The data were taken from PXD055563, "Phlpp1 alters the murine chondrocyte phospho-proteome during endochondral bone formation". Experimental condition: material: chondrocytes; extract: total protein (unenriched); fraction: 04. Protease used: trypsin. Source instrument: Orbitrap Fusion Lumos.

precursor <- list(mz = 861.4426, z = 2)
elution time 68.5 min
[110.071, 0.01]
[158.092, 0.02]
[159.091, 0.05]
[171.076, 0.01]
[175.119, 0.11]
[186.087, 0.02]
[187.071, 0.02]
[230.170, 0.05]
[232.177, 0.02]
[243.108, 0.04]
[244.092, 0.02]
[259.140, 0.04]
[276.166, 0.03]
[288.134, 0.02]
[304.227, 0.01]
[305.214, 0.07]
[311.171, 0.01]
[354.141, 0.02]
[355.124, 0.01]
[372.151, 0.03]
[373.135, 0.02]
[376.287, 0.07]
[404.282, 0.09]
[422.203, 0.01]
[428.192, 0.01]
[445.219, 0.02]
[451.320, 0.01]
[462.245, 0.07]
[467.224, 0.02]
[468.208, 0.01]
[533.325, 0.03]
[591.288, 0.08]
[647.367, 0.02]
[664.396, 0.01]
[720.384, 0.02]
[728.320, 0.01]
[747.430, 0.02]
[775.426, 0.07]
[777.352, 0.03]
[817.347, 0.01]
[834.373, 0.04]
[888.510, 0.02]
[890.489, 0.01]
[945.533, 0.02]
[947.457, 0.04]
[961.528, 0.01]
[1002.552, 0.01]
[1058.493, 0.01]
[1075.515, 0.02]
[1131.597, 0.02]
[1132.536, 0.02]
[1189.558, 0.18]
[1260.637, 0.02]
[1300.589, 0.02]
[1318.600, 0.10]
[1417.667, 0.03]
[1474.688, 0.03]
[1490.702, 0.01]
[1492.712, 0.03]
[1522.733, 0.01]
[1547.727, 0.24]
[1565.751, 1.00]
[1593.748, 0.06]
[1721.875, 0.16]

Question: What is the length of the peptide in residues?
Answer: It contains 13 residues.

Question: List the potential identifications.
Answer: (tmtpro)-VEGGQLGGEEWTR (near certain)

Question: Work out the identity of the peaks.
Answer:
158.09 y1-NH3
159.09 imm. W
175.12 y1
243.11 internal-GGQ
244.09 internal-EGG
259.14 y2-NH3
276.17 y2
305.21 cleaved tag
372.15 internal-EGGQ
373.14 internal-GGEE
376.29 a1
404.28 b1
445.22 y3-NH3
462.25 y3
533.33 b2
591.29 y4
647.37 b4
747.43 a5
775.43 b5
777.35 y6
817.35 y7-NH3
834.37 y7
888.51 b6
945.53 b7
947.46 y8
1002.55 b8
1058.49 y9-NH3
1075.52 y9
1131.60 b9
1132.54 y10
1189.56 y11
1260.64 b10
1300.59 y12-H2O
1318.60 y12
1721.88 prec

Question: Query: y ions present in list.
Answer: y1, y2, y3, y4, y6, y7, y8, y9, y10, y11 and y12.